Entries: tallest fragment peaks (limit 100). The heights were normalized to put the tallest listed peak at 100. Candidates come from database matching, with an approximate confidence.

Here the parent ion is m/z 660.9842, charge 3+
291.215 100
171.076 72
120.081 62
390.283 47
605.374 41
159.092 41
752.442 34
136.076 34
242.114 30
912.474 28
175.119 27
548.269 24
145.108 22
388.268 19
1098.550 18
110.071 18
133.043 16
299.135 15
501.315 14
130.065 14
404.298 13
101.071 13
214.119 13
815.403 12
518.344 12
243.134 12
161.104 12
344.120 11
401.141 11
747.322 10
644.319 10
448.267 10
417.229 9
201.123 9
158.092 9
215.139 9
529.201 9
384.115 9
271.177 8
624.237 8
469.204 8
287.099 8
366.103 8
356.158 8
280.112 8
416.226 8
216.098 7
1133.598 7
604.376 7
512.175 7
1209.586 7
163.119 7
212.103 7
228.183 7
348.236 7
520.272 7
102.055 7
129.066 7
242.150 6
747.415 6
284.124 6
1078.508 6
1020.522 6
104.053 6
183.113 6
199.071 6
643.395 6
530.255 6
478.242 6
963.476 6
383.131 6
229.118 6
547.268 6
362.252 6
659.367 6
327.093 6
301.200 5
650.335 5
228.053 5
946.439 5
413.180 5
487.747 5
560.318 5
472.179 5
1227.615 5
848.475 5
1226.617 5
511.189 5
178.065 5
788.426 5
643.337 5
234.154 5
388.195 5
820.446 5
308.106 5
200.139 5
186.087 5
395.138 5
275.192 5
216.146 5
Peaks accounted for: Q immonium at 101.071, F immonium at 120.081, internal GA at 129.066, C(cam) immonium at 133.043, cleaved tag at 145.108, W immonium at 159.092, b2 at 171.076, internal GAG at 186.087, internal DI-CO at 201.123, a3 at 214.119, internal SQ at 216.098, internal DI at 229.118, b3 at 242.114, internal IQ at 242.150, internal C(+57.02)F-CO at 280.112, internal GND at 287.099, y1 at 291.215, b4 at 299.135, internal C(+57.02)F at 308.106, internal GGND at 344.120, b5 at 356.158, y2 at 390.283, internal C(+57.02)FS at 395.138, b6 at 413.180, y3-NH3 at 501.315, y3 at 518.344, y4 at 605.374, b8-H2O at 624.237, y5 at 752.442, y6 at 912.474, y7 at 1098.550, y8-NH3 at 1209.586, y8 at 1226.617, y8 M+1 at 1227.615
Suggested sequence: (+42.01)-AGAGGGNDIQWC(+57.02)FSQVK(+144.10)
How sure: confident
Error: +1.3 ppm
Share of listed intensity explained: 56%
Bonds covered: 13 of 16
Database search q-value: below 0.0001
Protein: Serine/threonine-protein phosphatase 2A 55 kDa regulatory subunit B alpha isoform (Ppp2r2a, Q6P1F6)
Protein positions: 2-18
Protein's organism: Mus musculus
Observed mass: 1979.931 Da

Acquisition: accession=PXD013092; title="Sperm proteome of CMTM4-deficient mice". The sample material stems from Mus musculus. Experimental condition: material: sperm; itraq mix: Cmtm4 knockout and wild type. Digested with trypsin. The instrument in this experiment was Q Exactive.